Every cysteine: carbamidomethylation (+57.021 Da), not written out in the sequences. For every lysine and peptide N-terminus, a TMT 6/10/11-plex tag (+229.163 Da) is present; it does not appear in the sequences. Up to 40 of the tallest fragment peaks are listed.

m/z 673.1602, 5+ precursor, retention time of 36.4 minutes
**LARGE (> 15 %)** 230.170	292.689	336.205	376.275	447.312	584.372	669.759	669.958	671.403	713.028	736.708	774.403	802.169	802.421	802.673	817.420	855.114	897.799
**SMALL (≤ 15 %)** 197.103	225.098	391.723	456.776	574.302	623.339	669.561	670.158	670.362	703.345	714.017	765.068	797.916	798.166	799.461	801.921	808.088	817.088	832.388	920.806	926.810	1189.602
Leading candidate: GEGTEEAECKKDDALELQSHAK
ID confidence: secure, 99%
Next best: none
Formula: C131[13C]16H241N33[15N]4O49S
Calculated mass: 3360.7643 Da
Bonds covered: 12 of 21
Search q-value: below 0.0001
Protein match: A-kinase anchor protein 12 (AKAP12, Q02952)
Residues: 1306-1327
Taxon: Homo sapiens
Residues the ladder does not order: G1-T4, A7-D13
What each peak is: int(SH-CO) at 197.103; int(SH) at 225.098; tag ion at 230.170; y3^2 at 292.689; y4^2 at 336.205; y1 at 376.275; y5-NH3^2 at 391.723; y2 at 447.312; y6^2 at 456.776; b4 at 574.302; y3 at 584.372; prec-H2O^5 at 669.561; prec-NH3^5 at 669.759; prec-NH3^5 isotope at 669.958; prec-NH3^5 2nd isotope at 670.158; prec-NH3^5 3rd isotope at 670.362; y4 at 671.403; b5 at 703.345; b13^3 at 713.028; b14^3 at 736.708; b15^3 at 774.403; y5 at 799.461; b16^3 at 817.420; b6 at 832.388; b17^3 at 855.114; b18^3 at 897.799; b19^3 at 926.810

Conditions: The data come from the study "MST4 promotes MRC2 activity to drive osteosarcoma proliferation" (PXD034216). Species of origin: Homo sapiens. Recorded for this sample: strain: SaOS-2; material: osteosarcoma cells; tmt mix: MST4 overexpression and empty vector control, three replicates each. The proteins had been digested by trypsin. Acquisition details: instrument Orbitrap Fusion, fragmentation HCD.